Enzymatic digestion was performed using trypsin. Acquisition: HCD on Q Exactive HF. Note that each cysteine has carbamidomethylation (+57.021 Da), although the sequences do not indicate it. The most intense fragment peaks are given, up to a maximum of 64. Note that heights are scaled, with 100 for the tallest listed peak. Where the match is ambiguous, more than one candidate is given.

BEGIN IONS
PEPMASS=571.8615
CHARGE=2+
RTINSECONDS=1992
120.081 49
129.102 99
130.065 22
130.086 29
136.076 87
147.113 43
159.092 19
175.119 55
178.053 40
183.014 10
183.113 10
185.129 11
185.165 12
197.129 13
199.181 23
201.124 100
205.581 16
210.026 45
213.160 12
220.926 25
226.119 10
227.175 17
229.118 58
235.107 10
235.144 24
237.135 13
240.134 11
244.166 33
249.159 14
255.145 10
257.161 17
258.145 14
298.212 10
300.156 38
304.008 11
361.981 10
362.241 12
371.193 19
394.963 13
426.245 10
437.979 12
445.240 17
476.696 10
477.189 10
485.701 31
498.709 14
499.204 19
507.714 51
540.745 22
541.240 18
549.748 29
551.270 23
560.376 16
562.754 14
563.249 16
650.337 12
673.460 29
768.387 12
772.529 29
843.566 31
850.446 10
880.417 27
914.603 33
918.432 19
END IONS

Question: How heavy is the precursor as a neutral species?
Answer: Result 1141.708 Da; calc: (m/z − 1.00728) × 2.

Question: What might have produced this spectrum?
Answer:
* DLAAVLVVSKK (99%)

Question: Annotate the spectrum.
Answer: 129.102 (y(1)-H2O), 130.086 (y(1)-NH3), 147.113 (y(1)), 201.124 (a(2)), 229.118 (b(2)), 300.156 (b(3)), 362.241 (y(3)), 371.193 (b(4)), 560.376 (y(5)), 673.460 (y(6)), 772.529 (y(7)), 843.566 (y(8)), 914.603 (y(9))

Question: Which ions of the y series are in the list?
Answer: y1, y3, y5, y6, y7, y8 and y9.

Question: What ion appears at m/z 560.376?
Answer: You are looking at y(5) at m/z 560.376, which corresponds to the last 5 residues (VVSKK), charge 1+.

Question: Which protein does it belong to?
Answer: NACHT, LRR and PYD domains-containing protein 7 (NLRP7, Q8WX94), residues 837 to 847.